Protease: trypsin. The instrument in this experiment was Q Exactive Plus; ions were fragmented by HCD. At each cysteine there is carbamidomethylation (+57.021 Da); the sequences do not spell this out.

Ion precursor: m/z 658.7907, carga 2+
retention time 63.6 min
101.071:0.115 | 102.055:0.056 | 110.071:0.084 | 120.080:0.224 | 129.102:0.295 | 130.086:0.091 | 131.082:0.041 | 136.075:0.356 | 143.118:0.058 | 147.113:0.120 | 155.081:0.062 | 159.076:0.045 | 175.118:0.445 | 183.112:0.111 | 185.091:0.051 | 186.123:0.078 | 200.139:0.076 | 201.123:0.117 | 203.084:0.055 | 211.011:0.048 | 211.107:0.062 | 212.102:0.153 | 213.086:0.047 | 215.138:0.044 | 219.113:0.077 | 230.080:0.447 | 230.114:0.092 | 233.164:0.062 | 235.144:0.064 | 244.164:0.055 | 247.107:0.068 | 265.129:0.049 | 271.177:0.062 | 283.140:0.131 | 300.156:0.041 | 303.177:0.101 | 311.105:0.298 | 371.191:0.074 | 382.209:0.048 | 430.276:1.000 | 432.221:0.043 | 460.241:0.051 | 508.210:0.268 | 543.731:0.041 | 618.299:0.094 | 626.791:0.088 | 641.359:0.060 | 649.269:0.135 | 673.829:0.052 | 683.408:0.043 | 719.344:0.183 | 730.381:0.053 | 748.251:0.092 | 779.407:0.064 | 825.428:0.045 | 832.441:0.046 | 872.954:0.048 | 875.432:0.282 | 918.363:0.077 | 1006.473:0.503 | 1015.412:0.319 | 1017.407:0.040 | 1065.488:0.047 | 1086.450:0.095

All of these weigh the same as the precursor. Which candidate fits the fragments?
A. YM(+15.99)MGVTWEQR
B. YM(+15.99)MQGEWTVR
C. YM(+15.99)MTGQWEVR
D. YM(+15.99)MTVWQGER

Choice A (YM(+15.99)MGVTWEQR).

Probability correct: 99%
Peak labels: {"immonium Q": 101.07, "immonium E": 102.06, "immonium Y": 136.08, "y(1)+": 175.12, "b(2)-CH4SO+": 247.11, "y(2)+": 303.18, "b(2)+": 311.11, "y(3)+": 432.22, "y(4)+": 618.30, "parent-CH4SO++": 626.79, "y(5)+": 719.34, "y(7)+": 875.43, "y(8)+": 1006.47}